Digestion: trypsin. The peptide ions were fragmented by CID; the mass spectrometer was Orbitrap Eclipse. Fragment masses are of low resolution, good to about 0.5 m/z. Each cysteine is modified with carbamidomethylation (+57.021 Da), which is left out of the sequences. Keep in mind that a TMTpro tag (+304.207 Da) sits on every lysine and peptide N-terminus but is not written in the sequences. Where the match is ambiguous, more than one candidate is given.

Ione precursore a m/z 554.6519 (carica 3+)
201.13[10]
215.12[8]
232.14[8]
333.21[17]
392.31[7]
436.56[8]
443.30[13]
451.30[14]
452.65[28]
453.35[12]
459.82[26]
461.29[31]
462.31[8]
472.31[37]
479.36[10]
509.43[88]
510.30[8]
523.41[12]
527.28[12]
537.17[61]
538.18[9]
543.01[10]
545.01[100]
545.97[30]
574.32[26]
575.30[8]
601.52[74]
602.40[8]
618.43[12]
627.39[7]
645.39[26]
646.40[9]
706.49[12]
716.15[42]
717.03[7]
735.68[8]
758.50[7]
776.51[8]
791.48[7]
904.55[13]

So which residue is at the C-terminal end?
Arginine, written R.

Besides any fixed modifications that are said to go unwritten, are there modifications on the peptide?
Negative.

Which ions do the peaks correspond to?
232.14 = y2+ +GR | 333.21 = y3+ +T | 461.29 = y4+ +Q | 574.32 = y5+ +L | 645.39 = y6+ +A | 758.50 = y7+ +L | 436.56 = y8++ +L | 791.48 = b4+ | 904.55 = b5+ +L | 509.43 = b6++ +L | 545.01 = b7++ +A | 601.52 = b8++ +L | 716.15 = b10++ +QT | 215.12 = y2-NH3+ | 443.30 = y4-H2O+ | 627.39 = y6-H2O+ | 462.31 = y4+ isotope | 575.30 = y5+ isotope | 646.40 = y6+ isotope

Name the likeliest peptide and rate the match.
VEEELLALQTGR
Chance of being right: 0.99

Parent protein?
Isoform 2 of Serine/threonine-protein kinase TAO2 (TAOK2, Q9UL54-2), residues 877 to 888.